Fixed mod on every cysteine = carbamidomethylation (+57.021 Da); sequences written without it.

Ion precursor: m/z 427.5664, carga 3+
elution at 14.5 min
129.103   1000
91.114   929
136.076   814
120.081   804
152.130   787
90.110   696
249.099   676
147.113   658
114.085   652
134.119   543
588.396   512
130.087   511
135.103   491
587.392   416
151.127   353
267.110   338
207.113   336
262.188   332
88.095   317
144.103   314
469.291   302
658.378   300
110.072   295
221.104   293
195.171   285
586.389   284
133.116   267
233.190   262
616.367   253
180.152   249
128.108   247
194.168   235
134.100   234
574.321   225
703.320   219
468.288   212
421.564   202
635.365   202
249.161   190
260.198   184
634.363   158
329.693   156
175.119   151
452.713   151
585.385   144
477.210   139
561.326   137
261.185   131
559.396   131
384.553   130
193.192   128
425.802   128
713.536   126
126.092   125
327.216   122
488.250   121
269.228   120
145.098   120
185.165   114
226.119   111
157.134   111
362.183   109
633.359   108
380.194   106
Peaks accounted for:
147.113 y1 +K
260.198 y2 +L
561.326 y5 +SDV
658.378 y6 +P
329.693 y6²⁺
384.553 y10³⁺
267.110 b2 +EH
380.194 b3 +I
129.103 y1-H2O
130.087 y1-NH3
249.099 b2-H2O
362.183 b3-H2O
477.210 b4-H2O
452.713 b8-H2O²⁺
421.564 prec-H2O³⁺
110.072 immonium H
Suggested sequence: EHIDKPSDVLK (0.99)
Theoretical neutral mass: 1279.6772 Da
Matched intensity: 26%
Backbone bonds with an ion: 7 of 10
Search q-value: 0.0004
Order taken from the database: D4-K5, S7-V9

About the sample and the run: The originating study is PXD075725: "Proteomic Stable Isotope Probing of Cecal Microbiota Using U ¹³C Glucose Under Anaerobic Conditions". Proteins were digested with trypsin. Instrument: Orbitrap Fusion Lumos (fragmentation by HCD).